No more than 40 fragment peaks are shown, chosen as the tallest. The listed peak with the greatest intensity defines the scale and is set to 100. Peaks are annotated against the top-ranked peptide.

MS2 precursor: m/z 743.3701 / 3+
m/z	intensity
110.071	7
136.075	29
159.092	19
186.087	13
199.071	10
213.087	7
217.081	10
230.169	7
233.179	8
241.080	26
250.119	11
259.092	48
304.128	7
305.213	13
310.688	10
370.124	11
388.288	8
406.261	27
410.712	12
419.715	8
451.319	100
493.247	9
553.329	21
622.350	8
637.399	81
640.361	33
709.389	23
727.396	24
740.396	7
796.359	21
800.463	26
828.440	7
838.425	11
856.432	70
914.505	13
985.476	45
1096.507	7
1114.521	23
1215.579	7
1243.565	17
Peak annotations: 136.075 -> imm Y, 159.092 -> imm W, 186.087 -> internal AN, 199.071 -> internal SE-H2O, 217.081 -> internal SE, 241.080 -> internal EE-H2O, 259.092 -> internal EE, 305.213 -> intact tag, 310.688 -> y2-NH3++, 406.261 -> b1, 451.319 -> y1, 553.329 -> b2, 622.350 -> b3-H2O, 637.399 -> y2, 640.361 -> b3, 709.389 -> b4-H2O, 727.396 -> b4, 800.463 -> y3, 828.440 -> a5, 838.425 -> b5-H2O, 856.432 -> b5, 914.505 -> y4, 985.476 -> b6, 1096.507 -> b7-H2O, 1114.521 -> b7, 1243.565 -> b8
Interpretation: (tmtpro)-TFSSEEEEANYWK(tmtpro), 99%
Calculated monoisotopic mass: 2227.0930 Da
Precursor mass error: -2.0 ppm
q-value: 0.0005
Protein: Nuclear distribution protein nudE homolog 1 (NDE1, Q9NXR1)
Precursor neutral mass: 2227.088 Da
Order taken from the database: none

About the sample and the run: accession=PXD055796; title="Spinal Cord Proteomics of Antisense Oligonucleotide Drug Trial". Sample: Homo sapiens. Recorded for this sample: run type: fraction series; material: spinal cord tissue; extract: high-pH reversed-phase peptide fraction; fraction: 60. Proteins were subjected to digestion with trypsin. Instrument: Orbitrap Astral; fragmentation: HCD.